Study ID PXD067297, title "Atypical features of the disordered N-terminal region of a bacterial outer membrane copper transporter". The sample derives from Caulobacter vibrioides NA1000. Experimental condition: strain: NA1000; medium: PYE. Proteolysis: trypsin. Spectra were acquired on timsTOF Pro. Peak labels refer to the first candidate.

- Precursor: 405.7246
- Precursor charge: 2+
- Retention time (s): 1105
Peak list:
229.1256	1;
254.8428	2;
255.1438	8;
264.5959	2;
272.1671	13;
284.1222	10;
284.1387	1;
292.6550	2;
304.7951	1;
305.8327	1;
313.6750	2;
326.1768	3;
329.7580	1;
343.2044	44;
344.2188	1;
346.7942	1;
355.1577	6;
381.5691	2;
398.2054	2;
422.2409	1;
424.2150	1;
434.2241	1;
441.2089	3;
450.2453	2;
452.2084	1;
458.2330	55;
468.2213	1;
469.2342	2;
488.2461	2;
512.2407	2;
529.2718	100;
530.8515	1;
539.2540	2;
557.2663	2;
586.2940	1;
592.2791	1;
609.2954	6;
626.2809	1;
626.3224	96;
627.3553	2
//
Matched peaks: 272.1671 is y2 | 343.2044 is y3 | 458.2330 is y4 | 529.2718 is y5 | 626.3224 is y6 | 255.1438 is y2-17 | 326.1768 is y3-17 | 441.2089 is y4-17 | 512.2407 is y5-17 | 609.2954 is y6-17 | 284.1222 is PAD internal | 355.1577 is PADA internal | 452.2084 is PADAP internal
Assignment: ALPADAPR (99%)
Modifications: none | Formula: C35H59N11O11 | Calculated mass: 809.4396 Da | Explained intensity: 89% | Bonds covered: 5 of 7